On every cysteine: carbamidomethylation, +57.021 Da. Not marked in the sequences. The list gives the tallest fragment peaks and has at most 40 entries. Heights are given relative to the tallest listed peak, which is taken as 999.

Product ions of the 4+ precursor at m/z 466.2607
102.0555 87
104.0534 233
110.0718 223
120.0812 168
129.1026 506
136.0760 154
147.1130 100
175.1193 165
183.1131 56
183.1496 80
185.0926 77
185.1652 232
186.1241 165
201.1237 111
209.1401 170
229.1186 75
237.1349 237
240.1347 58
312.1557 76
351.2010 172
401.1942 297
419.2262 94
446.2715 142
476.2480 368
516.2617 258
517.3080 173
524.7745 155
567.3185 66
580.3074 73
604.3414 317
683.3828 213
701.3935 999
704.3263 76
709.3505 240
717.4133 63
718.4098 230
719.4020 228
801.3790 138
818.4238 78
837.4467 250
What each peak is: {"175.1193": "y1+ +R", "446.2715": "y4+ +GTL", "517.3080": "y5+ +A", "604.3414": "y6+ +S", "701.3935": "y7+ +P", "351.2010": "y7++", "237.1349": "b2+ +HV", "580.3074": "b5+ +ETL", "709.3505": "b6+ +E", "837.4467": "b7+ +K", "419.2262": "b7++", "476.2480": "b8++ +N", "524.7745": "b9++ +P", "186.1241": "y3-H2O++", "683.3828": "y7-H2O+", "516.2617": "b9-NH3++", "209.1401": "a2+", "185.0926": "int(PS)", "201.1237": "int(VE-CO)", "229.1186": "int(VE)", "102.0555": "Imm-E", "110.0718": "Imm-H"}
Top candidate: HVETLEKNPLPSAGTLR, 99%
Explained intensity: 63%; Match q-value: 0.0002; Measured neutral mass: 1861.014 Da; Order taken from the database: H1-V2, E3-L5, G14-L16

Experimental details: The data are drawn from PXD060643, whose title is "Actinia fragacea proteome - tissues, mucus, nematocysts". This one is from Actinia fragacea. Sample details: extract: SDT buffer protein extract, trypsin digest. The peptides result from digestion with trypsin. MS instrument: Q Exactive HF | fragmentation: HCD.